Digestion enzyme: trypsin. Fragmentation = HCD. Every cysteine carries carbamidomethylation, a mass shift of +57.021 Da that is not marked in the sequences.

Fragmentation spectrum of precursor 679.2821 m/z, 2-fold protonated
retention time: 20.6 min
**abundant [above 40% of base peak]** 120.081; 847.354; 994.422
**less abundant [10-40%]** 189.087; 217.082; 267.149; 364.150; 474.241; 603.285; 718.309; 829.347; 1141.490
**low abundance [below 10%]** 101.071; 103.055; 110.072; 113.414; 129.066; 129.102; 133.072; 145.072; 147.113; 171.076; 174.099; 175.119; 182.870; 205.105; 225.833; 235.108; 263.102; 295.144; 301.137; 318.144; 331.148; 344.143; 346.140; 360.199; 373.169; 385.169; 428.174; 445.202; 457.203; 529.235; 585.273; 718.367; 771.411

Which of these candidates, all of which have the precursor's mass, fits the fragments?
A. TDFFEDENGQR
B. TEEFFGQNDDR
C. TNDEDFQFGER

A, sequence TDFFEDENGQR. Matched fragment ions of the b and y series: 10 for A, 1 for B and 1 for C.

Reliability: 90%
Identified fragments: immonium Q 101.071, immonium F 120.081, y1 175.119, a2 189.087, b2 217.082, internal DF-CO 235.108, internal DF 263.102, internal FF-CO 267.149, internal FF 295.144, b3-H2O 346.140, y3 360.199, b3 364.150, y4 474.241, y5-H2O 585.273, y5 603.285, y6 718.309, y7-H2O 829.347, y7 847.354, y8 994.422, y9 1141.490